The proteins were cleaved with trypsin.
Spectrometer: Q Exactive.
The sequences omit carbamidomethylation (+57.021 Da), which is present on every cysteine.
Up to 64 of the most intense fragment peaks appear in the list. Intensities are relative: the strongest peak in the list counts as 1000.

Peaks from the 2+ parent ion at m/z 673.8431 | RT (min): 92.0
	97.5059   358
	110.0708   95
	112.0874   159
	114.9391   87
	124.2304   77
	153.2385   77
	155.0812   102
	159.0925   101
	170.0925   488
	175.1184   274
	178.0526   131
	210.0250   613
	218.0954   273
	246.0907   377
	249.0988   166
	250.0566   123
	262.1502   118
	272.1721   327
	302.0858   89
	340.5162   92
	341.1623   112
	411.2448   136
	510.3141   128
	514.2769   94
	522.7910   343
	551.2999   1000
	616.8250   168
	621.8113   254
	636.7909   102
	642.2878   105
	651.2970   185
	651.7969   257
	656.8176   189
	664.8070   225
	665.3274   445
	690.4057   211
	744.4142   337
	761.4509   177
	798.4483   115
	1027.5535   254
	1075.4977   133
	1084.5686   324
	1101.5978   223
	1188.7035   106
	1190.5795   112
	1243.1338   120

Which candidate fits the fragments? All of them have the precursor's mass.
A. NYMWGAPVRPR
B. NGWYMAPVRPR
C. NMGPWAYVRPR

NMGPWAYVRPR (C).

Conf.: high, 99%
Ions assigned: y(1) (175.1184); y(2) (272.1721); y(5) (690.4057); y(6) (761.4509); y(8) 2+ (522.7910); y(9) (1101.5978); y(9) 2+ (551.2999); y(10) 2+ (616.8250); b(2) (246.0907); y(3)-NH3 (411.2448); y(4)-NH3 (510.3141); y(6)-NH3 (744.4142); y(8)-NH3 (1027.5535); y(8)-NH3 2+ (514.2769); y(9)-NH3 (1084.5686); a(2) (218.0954); p-NH3 2+ (665.3274); internal GP (155.0812); internal GPW (341.1623); immonium R-NH3 (112.0874); immonium W (159.0925)